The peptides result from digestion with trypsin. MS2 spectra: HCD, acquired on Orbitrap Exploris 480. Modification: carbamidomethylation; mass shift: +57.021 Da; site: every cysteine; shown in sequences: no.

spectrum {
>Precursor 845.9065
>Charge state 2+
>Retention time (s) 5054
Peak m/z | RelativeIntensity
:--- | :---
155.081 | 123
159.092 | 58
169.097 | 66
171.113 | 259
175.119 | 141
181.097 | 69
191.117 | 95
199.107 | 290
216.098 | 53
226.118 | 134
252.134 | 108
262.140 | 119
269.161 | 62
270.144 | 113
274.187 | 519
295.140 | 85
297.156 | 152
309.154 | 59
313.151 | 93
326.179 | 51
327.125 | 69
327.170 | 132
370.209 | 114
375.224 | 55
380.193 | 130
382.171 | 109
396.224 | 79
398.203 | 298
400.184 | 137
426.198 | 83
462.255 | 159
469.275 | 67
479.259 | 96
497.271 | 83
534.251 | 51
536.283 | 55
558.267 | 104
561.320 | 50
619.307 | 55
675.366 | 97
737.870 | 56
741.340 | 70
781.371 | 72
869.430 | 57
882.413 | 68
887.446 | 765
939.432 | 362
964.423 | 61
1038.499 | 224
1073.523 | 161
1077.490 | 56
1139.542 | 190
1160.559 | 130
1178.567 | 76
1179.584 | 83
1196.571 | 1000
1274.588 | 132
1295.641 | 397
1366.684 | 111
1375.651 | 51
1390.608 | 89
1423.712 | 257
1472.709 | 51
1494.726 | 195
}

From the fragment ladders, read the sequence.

Precursor neutral mass is 1689.798 Da (m/z 845.9065, charge state 2+).

y series, read from the C-terminus, beginning at water plus a proton (19.018):
y2 262.140: +243.122 = perhaps D + K, or R + S (order unknown)
y3 375.224: +113.084 = L/I
y4 462.255: +87.031 = S
y5 561.320: +99.065 = V
y6 675.366: +114.046 = N
y8 887.446: +212.080 = perhaps D + P (order unknown)
y9 1073.523: +186.077 = W
y10 1160.559: +87.036 = S
y11 1274.588: +114.029 = N
y12 1375.651: +101.063 = T
y13 1472.709: +97.058 = P
The last y ion falls 218.10 short of MH+, which corresponds to perhaps A + F (order unknown)

So far the sequence reads <gap 218.10>PTNSW<gap 212.080>NVSL<gap 243.122>, with masses in place of the unread parts. L = Leu or Ile.

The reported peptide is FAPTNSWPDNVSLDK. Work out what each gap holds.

218.10 Da is FA, whose residues add up to 218.106.
212.080 Da is PD, whose residues add up to 212.080.
243.122 Da is DK, whose residues add up to 243.122.
Peptide mass: 1689.800 Da (calculated).

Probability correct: 0.99
Peak identities: 262.140 is y2, 375.224 is y3, 462.255 is y4, 561.320 is y5, 675.366 is y6, 887.446 is y8, 1073.523 is y9, 1160.559 is y10, 1274.588 is y11, 1375.651 is y12, 1472.709 is y13, 869.430 is y8-H2O, 191.117 is a2, 252.134 is internal APT-H2O, 270.144 is internal APT, 295.140 is internal PTN-H2O, 313.151 is internal PTN, 400.184 is internal PTNS, 426.198 is internal PDNV, 159.092 is imm(W)